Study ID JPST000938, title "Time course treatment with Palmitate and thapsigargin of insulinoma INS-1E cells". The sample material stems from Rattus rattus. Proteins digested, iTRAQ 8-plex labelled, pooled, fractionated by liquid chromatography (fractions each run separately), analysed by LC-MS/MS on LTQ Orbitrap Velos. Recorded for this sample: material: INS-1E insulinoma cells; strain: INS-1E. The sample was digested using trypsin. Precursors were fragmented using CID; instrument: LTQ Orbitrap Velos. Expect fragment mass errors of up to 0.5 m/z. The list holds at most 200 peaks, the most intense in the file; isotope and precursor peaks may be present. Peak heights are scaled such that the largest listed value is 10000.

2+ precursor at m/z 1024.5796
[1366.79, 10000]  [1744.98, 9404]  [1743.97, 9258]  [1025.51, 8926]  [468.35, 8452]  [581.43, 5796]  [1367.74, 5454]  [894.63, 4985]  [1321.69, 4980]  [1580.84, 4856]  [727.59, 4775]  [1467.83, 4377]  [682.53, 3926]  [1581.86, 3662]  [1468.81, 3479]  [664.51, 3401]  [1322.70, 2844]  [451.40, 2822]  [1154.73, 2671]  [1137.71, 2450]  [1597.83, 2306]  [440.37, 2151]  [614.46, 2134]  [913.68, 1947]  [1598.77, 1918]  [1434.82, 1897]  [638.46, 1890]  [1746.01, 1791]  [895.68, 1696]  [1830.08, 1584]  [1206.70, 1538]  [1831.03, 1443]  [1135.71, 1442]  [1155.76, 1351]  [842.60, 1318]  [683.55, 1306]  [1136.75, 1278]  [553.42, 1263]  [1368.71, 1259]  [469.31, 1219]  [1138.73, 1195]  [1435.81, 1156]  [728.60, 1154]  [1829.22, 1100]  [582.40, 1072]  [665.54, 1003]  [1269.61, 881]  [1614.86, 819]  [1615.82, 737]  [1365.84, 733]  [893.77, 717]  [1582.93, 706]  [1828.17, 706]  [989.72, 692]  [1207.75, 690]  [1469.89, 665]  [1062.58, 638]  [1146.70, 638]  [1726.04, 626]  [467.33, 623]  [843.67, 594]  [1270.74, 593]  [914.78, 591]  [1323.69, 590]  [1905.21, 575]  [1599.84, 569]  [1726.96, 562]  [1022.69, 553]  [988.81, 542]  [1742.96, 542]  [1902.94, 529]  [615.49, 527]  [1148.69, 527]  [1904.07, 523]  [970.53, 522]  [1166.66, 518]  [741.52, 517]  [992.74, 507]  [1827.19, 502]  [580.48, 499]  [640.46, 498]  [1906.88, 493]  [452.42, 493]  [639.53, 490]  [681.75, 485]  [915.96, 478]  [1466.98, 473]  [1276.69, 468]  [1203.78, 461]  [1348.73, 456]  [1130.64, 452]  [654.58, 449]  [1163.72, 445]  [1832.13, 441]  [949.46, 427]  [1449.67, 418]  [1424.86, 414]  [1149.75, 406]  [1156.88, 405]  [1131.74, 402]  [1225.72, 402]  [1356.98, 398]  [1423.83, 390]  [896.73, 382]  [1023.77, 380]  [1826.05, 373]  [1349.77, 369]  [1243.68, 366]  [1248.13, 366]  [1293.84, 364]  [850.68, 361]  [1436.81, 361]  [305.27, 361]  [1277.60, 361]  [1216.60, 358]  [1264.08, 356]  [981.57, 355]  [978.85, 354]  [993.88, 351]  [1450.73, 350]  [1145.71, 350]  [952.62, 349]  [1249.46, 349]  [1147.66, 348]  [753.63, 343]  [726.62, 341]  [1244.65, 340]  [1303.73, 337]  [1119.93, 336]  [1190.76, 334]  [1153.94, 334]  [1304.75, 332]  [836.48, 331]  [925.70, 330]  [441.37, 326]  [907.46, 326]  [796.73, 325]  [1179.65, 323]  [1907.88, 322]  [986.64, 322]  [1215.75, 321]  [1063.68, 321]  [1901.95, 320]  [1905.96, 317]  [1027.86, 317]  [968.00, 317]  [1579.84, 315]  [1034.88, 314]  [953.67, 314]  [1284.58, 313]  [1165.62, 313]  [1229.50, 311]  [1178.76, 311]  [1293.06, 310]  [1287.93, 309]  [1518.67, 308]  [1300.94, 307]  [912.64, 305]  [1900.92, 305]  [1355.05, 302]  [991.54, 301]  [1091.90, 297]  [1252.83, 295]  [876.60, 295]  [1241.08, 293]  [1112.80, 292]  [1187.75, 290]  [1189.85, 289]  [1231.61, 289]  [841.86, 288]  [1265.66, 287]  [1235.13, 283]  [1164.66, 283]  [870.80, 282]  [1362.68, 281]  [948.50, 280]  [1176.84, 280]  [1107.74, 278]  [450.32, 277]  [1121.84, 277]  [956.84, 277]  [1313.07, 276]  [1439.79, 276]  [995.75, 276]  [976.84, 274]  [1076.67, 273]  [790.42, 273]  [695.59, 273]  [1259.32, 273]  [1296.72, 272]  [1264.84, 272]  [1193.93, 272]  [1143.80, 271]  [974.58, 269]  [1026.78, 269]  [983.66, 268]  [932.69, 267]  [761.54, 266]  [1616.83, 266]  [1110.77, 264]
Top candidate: (itraq8)-YITPDQLADLYK(itraq8)
How sure: secure
PTMs: an iTRAQ 8-plex tag on the N-terminus and an iTRAQ 8-plex tag on K12; Calculated monoisotopic mass: 2047.1451 Da; Bonds covered: 9 of 11; Residues whose order the peaks leave open: P4-D5, Q6-L7
Ions assigned:
m/z 440.37: a1
m/z 451.40: y1
m/z 452.42: y1 13C
m/z 468.35: b1
m/z 469.31: b1 13C
m/z 553.42: a2
m/z 581.43: b2
m/z 582.40: b2 13C
m/z 614.46: y2
m/z 615.49: y2 13C
m/z 654.58: a3
m/z 664.51: b3-H2O
m/z 665.54: b3-H2O 13C
m/z 682.53: b3
m/z 683.55: b3 13C
m/z 727.59: y3
m/z 728.60: y3 13C
m/z 761.54: b4-H2O
m/z 842.60: y4
m/z 843.67: y4 13C
m/z 876.60: b5-H2O
m/z 894.63: b5
m/z 895.68: b5 13C
m/z 913.68: y5
m/z 914.78: y5 13C
m/z 1135.71: b7
m/z 1137.71: y7-NH3
m/z 1138.73: y7-NH3 13C
m/z 1154.73: y7
m/z 1155.76: y7 13C
m/z 1206.70: b8
m/z 1207.75: b8 13C
m/z 1303.73: b9-H2O
m/z 1321.69: b9
m/z 1322.70: b9 13C
m/z 1366.79: y9
m/z 1367.74: y9 13C
m/z 1434.82: b10
m/z 1435.81: b10 13C
m/z 1467.83: y10
m/z 1468.81: y10 13C
m/z 1580.84: y11
m/z 1581.86: y11 13C
m/z 1597.83: b11
m/z 1598.77: b11 13C